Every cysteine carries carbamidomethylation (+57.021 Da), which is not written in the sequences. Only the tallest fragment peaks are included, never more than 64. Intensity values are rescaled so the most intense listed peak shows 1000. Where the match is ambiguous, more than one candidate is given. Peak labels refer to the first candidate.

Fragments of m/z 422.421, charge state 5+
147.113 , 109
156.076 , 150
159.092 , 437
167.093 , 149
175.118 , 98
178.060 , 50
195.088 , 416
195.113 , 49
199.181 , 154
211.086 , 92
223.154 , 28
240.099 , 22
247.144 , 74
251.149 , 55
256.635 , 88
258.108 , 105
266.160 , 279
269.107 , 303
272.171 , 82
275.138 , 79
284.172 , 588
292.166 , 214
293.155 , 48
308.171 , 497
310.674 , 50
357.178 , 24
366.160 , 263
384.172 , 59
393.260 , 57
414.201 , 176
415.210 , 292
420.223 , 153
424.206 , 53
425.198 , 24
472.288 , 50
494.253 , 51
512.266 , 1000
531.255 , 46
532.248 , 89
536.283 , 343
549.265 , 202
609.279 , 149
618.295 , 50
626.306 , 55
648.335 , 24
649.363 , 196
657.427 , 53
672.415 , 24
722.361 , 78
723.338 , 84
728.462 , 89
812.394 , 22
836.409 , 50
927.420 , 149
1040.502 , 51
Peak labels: 147.113 y1 | 159.092 imm(W) | 167.093 internal-GH-CO | 195.088 internal-GH | 223.154 internal-HL-CO | 240.099 internal-QE-H2O | 251.149 internal-HL | 256.635 y4++ | 258.108 internal-QE | 266.160 y2-H2O | 269.107 internal-MH | 275.138 b4++ | 284.172 y2 | 292.166 b2 | 308.171 internal-LGH | 357.178 internal-QEV | 366.160 internal-PMH | 415.210 y3 | 420.223 b3 | 494.253 y4-H2O | 512.266 y4 | 531.255 b4-H2O | 532.248 b4-NH3 | 549.265 b4 | 609.279 y5-NH3 | 626.306 y5 | 648.335 b5 | 722.361 y12-NH3++ | 812.394 y6 | 836.409 y14-NH3++ | 927.420 y7 | 1040.502 y8
Possible peptides: {"YKQEVLLGHLDWNPMHK": "99%"}
Modified residues: none
Elemental formula: C97H146N26O25S
Calculated mass: 2107.0673 Da
Backbone bonds with an ion: 12 of 16
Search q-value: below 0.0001
Precursor neutral mass: 2107.069 Da

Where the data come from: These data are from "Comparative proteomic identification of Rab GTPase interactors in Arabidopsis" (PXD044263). This one is from Arabidopsis thaliana. Experimental condition: strain: Col-0; material: roots; treatment: naphthyl acetic acid; dose: 5 µM; time: 3 days after treatment (17 days growth); medium: 0.3x Murashige and Skoog, 1% sucrose, liquid; extract: anti-GFP co-immunoprecipitation of crosslinked microsomes. The protein sample was treated with trypsin for digestion. Mass spectrometer: Q Exactive.